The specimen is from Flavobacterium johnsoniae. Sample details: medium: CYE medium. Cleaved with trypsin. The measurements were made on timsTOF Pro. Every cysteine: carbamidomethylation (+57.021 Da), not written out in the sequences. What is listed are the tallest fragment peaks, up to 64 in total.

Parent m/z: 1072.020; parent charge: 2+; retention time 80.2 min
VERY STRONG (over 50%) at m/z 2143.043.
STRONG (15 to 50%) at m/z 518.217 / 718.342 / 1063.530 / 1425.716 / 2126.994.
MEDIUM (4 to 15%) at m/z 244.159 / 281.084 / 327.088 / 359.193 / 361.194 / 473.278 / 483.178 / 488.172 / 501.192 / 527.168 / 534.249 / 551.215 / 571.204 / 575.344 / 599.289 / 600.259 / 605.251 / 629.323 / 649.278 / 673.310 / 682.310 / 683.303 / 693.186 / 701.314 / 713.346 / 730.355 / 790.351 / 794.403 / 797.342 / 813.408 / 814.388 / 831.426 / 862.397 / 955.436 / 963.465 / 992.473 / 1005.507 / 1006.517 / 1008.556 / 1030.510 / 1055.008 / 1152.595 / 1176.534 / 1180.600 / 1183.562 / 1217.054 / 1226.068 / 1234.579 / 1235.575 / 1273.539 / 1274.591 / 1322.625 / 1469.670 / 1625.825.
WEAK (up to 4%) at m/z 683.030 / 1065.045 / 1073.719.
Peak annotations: 359.193 is y3; 1005.507 is y9; 1152.595 is y10; 1425.716 is y12; 713.346 is y12^2+; 1625.825 is y14; 813.408 is y14^2+; 518.217 is b5; 605.251 is b6; 718.342 is b7; 831.426 is b8; 501.192 is b5-17; 701.314 is b7-17; 814.388 is b8-17; 1063.530 is prec-17^2+; 2143.043 is prec; 1006.517 is y9 iso1
Call: TTSNNSLLCFGDTFLLDPK - 0.90
Elemental formula: C94H147N23O32S; Calculated mass: 2142.0303 Da; Explained intensity: 44%; Cleavages seen: 7 of 18; Precursor neutral mass: 2142.025 Da; Residues whose order the peaks leave open: T1-N5, G11-L16, D17-K19